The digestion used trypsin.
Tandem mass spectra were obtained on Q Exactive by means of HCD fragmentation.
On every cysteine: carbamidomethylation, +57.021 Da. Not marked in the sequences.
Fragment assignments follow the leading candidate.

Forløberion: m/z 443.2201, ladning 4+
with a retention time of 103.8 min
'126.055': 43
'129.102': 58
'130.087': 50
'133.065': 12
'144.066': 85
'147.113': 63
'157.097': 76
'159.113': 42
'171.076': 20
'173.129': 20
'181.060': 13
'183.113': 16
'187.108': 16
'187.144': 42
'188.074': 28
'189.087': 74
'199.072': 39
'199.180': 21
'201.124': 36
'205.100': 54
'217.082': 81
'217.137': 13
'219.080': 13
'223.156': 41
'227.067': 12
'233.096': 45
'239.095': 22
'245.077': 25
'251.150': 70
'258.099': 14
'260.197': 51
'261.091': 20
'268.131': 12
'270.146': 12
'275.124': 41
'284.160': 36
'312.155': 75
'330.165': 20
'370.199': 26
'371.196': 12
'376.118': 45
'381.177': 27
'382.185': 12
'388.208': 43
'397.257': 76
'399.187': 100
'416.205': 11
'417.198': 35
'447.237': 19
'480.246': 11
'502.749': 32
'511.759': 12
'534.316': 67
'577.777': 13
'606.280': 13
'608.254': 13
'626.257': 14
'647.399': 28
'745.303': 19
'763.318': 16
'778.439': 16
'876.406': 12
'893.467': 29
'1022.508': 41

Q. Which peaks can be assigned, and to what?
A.
- y1-H2O, 129.102
- y1-NH3, 130.087
- y1, 147.113
- internal SV-CO, 159.113
- internal LS-CO, 173.129
- internal LS-H2O, 183.113
- internal SV, 187.108
- a2, 189.087
- b2-H2O, 199.072
- internal LS, 201.124
- internal TM-CO, 205.100
- b2, 217.082
- internal LH-CO, 223.156
- internal ED-H2O, 227.067
- internal TM, 233.096
- internal ED, 245.077
- internal LH, 251.150
- y2, 260.197
- internal ME, 261.091
- internal HH, 275.124
- b3-H2O, 312.155
- b3, 330.165
- internal MED, 376.118
- internal LHH, 388.208
- y3, 397.257
- b4-H2O, 399.187
- b4, 417.198
- y7^2, 447.237
- y8-H2O^2, 502.749
- y8^2, 511.759
- y4, 534.316
- y5, 647.399
- y6, 778.439
- y7, 893.467
- y8, 1022.508

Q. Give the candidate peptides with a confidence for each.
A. DTLSVTMEDMLHHIK (99%)